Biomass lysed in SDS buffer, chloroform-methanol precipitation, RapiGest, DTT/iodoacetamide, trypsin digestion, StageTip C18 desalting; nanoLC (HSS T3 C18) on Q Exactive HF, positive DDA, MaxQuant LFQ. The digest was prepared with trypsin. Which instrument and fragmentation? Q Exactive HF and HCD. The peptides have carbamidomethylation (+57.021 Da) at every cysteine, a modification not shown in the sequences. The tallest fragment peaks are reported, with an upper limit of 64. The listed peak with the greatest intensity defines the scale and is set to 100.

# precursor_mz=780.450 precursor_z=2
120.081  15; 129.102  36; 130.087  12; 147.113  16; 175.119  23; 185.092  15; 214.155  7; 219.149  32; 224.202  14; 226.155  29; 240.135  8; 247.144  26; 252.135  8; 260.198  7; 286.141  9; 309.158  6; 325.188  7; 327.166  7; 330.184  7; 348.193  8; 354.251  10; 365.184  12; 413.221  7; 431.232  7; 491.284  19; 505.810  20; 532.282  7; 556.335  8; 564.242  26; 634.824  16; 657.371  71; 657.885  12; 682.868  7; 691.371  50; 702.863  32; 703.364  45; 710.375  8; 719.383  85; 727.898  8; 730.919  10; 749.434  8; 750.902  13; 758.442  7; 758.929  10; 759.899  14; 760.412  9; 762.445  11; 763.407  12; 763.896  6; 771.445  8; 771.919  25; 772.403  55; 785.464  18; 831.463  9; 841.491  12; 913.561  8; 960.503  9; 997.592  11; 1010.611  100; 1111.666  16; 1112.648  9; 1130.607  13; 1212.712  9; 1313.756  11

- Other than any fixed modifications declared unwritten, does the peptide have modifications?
  No modification to report.

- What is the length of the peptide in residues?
  Length: 14 residues.

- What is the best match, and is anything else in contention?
  VFTTTPKKPNSALR [0.99]

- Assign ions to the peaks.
  y9 1010.61, y6 657.37, a2 219.15, b2 247.14, y1 175.12, y9++ 505.81, y7 785.46, y10 1111.67, imm. F 120.08, y12 1313.76, y13++ 730.92, int PKK 354.25, y11 1212.71, precursor-H2O++ 771.45, y8 913.56, y10++ 556.34, b3 348.19, b3-H2O 330.18, b4-H2O 431.23, b5-H2O 532.28

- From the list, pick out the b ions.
  b2 and b3.